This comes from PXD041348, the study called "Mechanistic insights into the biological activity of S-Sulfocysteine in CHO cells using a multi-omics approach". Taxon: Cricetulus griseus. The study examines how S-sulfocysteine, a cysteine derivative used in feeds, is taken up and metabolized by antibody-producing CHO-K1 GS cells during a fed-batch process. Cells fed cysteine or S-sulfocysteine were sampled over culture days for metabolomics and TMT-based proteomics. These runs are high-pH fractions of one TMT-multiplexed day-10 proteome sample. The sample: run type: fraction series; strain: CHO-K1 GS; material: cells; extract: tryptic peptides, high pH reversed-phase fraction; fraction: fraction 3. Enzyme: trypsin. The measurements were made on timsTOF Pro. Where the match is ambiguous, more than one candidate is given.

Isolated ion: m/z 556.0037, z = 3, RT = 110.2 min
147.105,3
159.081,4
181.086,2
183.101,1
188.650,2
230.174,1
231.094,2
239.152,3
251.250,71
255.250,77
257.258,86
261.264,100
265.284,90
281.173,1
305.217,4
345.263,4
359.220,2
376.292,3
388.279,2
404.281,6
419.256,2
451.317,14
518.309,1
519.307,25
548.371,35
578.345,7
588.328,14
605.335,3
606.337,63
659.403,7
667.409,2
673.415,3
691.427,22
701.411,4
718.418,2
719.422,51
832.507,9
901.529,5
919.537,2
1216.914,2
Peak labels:
  451.317 y1 +K[TMTpro]
  548.371 y2 +P
  404.281 b1 +[TMTpro]-V
  519.307 b2 +D
  606.337 b3 +S
  719.422 b4 +L
  832.507 b5 +L
  919.537 b6 +S
  659.403 y3-NH3
  588.328 b3-H2O
  701.411 b4-H2O
  901.529 b6-H2O
  578.345 a3
  691.427 a4
Top hit: [TMTpro]-VDSLLSAQPK[TMTpro]
How sure: very high, 99%
Modified residues: a TMTpro tag on the N-terminus and a TMTpro tag on K10
Chemical formula: C62[13C]14H130N14[15N]4O22
Cleavages seen: 8 of 9
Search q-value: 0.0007
Order not fixed by the main ion series: A7-Q8